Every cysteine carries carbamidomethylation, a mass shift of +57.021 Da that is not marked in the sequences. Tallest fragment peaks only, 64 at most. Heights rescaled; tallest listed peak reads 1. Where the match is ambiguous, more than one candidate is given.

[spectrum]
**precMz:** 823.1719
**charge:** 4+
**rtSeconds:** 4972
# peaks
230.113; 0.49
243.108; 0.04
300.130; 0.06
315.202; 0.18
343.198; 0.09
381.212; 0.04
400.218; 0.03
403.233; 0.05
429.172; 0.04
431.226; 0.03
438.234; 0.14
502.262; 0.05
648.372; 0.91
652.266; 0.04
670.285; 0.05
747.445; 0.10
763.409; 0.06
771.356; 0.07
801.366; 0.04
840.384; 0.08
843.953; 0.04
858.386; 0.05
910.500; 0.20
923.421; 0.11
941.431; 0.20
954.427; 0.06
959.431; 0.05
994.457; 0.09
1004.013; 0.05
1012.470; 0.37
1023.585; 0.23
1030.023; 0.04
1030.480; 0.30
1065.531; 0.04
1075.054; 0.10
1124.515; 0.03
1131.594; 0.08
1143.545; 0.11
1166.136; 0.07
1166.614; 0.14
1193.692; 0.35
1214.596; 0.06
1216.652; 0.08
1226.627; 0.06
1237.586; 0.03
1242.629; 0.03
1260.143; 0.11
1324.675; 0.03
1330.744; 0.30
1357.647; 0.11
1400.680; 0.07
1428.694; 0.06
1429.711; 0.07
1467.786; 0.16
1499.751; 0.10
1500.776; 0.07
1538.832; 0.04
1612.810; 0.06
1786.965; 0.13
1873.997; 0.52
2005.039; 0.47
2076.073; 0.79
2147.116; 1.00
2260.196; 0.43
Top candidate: TAGLGGGQESTAIAAMSTFAHHGIIYVPLGYAK
ID confidence: 99%
Formula: C148H229N39O44S
Intensity explained: 84%
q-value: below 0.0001
Precursor neutral mass: 3288.658 Da
Termini: one end was not made by the enzyme
Residues whose order the peaks leave open: T1-G3, G6-Q8, T18-F19, G23-I24, P28-L29, Y31-K33
Fragment ions: 2147.116: y20; 648.372: y6; 2076.073: y19; 1873.997: y17; 230.113: b3; 2005.039: y18; 2260.196: y21; 1012.470: b12-H2O; 1193.692: y11; 1330.744: y12; 1030.480: b12; 1023.585: y9; 941.431: b11-H2O; 910.500: y8; 315.202: a4; 1467.786: y13; 438.234: y4; 1786.965: y16; 1260.143: y24 2+; 1143.545: b13; 747.445: y7; 343.198: b4; 1216.652: y23 2+; 840.384: b10-H2O; 1166.136: y22 2+; 771.356: b9; 1214.596: b14; 300.130: internal GGGQ; 858.386: b10; 502.262: internal PLGYA; 959.431: b11; 1538.832: y14; 381.212: y3; 1065.531: y20-NH3 2+; 1030.023: y19-NH3 2+; 243.108: internal GGQ; 1324.675: y25 2+; 400.218: b5; 431.226: internal PLGY

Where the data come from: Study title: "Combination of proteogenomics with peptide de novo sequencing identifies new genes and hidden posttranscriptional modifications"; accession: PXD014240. Material from Sordaria macrospora was analysed. Sample conditions: strain: R19027 (wild type); genotype: wild type; genome: PRJNA391581; material: mycelium; time: 7 days; medium: BMM liquid medium; method: trypsin digestion, pH 8. Proteins were digested with trypsin.